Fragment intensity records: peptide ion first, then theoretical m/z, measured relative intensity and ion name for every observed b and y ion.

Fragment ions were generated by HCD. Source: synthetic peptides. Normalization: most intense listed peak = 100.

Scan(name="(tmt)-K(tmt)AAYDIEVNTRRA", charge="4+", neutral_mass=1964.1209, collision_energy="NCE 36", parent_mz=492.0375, data=[(294.218,4,"b1(2+)"),(329.736,4,"b2(2+)"),(358.712,35,"y6(2+)"),(365.255,8,"b3(2+)"),(446.786,8,"b4(2+)"),(479.775,35,"y8(2+)"),(504.300,100,"b5(2+)"),(560.842,23,"b6(2+)"),(618.820,4,"y10(2+)"),(625.363,42,"b7(2+)"),(654.339,4,"y11(2+)"),(689.857,4,"y12(2+)")])

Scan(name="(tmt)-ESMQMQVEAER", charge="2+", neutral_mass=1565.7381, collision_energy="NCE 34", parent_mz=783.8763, data=[(175.119,100,"y1"),(359.213,71,"b1"),(375.199,86,"y3"),(446.245,29,"b2"),(504.241,14,"y4"),(577.285,29,"b3"),(705.344,86,"b4"),(836.384,43,"b5"),(862.409,29,"y7"),(964.443,71,"b6"),(990.467,29,"y8"),(1063.511,29,"b7"),(1121.508,14,"y9"),(1192.554,43,"b8"),(1208.540,57,"y10"),(1392.634,29,"b10")])

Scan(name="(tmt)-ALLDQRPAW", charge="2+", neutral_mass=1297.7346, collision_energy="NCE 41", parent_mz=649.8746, data=[(205.097,7,"y1"),(276.134,11,"y2"),(301.207,41,"b1"),(373.187,21,"y3"),(414.291,46,"b2"),(463.785,10,"b6(2+)"),(527.375,31,"b3"),(529.288,4,"y4"),(642.402,100,"b4"),(657.347,93,"y5"),(770.461,13,"b5"),(772.374,4,"y6"),(885.458,4,"y7"),(998.542,5,"y8")])

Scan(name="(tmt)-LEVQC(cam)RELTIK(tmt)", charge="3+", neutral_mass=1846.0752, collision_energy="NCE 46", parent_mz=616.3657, data=[(343.254,33,"b1"),(376.276,71,"y1"),(472.297,100,"b2"),(489.360,32,"y2"),(508.281,8,"b6(2+)"),(571.365,52,"b3"),(572.803,6,"b7(2+)"),(590.407,38,"y3"),(629.345,3,"b8(2+)"),(638.866,2,"y8(2+)"),(679.869,6,"b9(2+)"),(688.400,6,"y9(2+)"),(699.424,40,"b4"),(703.492,17,"y4"),(736.411,2,"b10(2+)"),(752.921,3,"y10(2+)"),(832.534,10,"y5"),(859.455,13,"b5")])

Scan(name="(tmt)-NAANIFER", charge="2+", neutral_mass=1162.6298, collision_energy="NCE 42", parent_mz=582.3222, data=[(175.119,72,"y1"),(304.162,5,"y2"),(344.213,19,"b1"),(375.201,4,"y6(2+)"),(415.250,23,"b2"),(451.230,7,"y3"),(486.287,33,"b3"),(564.314,4,"y4"),(600.330,100,"b4"),(678.357,6,"y5"),(713.414,32,"b5"),(749.394,9,"y6"),(820.431,13,"y7"),(860.483,7,"b6")])

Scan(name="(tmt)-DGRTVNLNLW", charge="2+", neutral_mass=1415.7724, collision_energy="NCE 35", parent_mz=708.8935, data=[(205.097,15,"y1"),(318.181,9,"y2"),(345.197,11,"b1"),(379.722,2,"b5(2+)"),(436.743,12,"b6(2+)"),(493.285,12,"b7(2+)"),(550.307,100,"b8(2+)"),(558.320,2,"b3"),(606.849,33,"b9(2+)"),(758.420,1,"y6"),(872.479,3,"b6"),(985.563,2,"b7"),(1072.590,9,"y9"),(1099.606,9,"b8"),(1212.690,2,"b9")])

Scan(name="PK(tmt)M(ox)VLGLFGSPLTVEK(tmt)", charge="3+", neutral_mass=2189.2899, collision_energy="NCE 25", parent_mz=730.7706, data=[(301.680,8,"b3(2+)"),(351.215,13,"b4(2+)"),(353.221,2,"y4(2+)"),(376.276,15,"y1"),(407.757,14,"b5(2+)"),(436.267,20,"b6(2+)"),(455.318,3,"b2"),(458.289,75,"y6(2+)"),(492.809,42,"b7(2+)"),(501.805,12,"y7(2+)"),(505.318,41,"y2"),(530.316,3,"y8(2+)"),(566.344,38,"b8(2+)"),(594.854,21,"b9(2+)"),(602.353,4,"b3"),(603.850,7,"y9(2+)"),(604.387,29,"y3"),(638.370,56,"b10(2+)"),(660.392,3,"y10(2+)"),(686.897,7,"b11(2+)"),(688.903,3,"y11(2+)"),(701.422,9,"b4"),(705.434,41,"y4"),(743.439,17,"b12(2+)"),(745.445,2,"y12(2+)"),(793.963,13,"b13(2+)"),(794.979,2,"y13(2+)"),(814.506,9,"b5"),(818.518,11,"y5"),(843.497,4,"b14(2+)"),(871.527,6,"b6"),(908.018,3,"b15(2+)"),(915.571,100,"y6"),(984.611,16,"b7"),(1002.603,17,"y7"),(1059.625,53,"y8"),(1131.680,9,"b8"),(1188.701,11,"b9"),(1206.693,26,"y9"),(1275.733,38,"b10"),(1319.777,2,"y10"),(1376.799,11,"y11"),(1489.883,2,"y12")])